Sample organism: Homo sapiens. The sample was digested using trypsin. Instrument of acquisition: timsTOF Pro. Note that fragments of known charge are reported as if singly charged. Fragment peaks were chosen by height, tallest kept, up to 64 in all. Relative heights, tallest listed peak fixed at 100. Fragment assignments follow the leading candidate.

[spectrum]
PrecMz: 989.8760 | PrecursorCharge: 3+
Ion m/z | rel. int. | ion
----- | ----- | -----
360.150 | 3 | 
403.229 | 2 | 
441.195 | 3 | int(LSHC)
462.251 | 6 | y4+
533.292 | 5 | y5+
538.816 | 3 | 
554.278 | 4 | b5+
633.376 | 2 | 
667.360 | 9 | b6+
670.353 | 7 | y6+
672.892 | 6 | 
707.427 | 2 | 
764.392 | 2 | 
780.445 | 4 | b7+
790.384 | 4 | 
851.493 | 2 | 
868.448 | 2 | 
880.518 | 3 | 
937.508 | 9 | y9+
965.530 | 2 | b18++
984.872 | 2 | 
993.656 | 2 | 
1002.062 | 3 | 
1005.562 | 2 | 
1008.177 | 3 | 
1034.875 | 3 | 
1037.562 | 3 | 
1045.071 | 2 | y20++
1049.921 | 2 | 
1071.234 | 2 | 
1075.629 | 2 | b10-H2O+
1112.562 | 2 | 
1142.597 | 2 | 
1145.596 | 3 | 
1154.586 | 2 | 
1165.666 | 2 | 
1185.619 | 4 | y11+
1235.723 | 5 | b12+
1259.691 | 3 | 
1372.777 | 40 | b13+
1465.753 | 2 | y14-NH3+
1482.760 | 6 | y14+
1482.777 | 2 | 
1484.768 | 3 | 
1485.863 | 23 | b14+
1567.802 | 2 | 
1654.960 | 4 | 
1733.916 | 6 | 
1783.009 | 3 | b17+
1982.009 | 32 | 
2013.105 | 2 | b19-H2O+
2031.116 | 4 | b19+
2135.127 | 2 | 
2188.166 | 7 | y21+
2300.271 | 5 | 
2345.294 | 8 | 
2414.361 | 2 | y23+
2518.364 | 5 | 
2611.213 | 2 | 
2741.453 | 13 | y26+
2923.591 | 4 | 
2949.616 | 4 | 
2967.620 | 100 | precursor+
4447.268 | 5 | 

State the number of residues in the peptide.
Peptide length = 28 residues.

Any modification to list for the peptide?
No modification to report.

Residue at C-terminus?
Lysine, i.e. K.

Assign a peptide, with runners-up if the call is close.
LLSHCLLVTLAAHLPAEFTPAVHASLDK
Confidence: 0.99

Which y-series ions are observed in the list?
y4, y5, y6, y9, y11, y14, y20, y21, y23 and y26.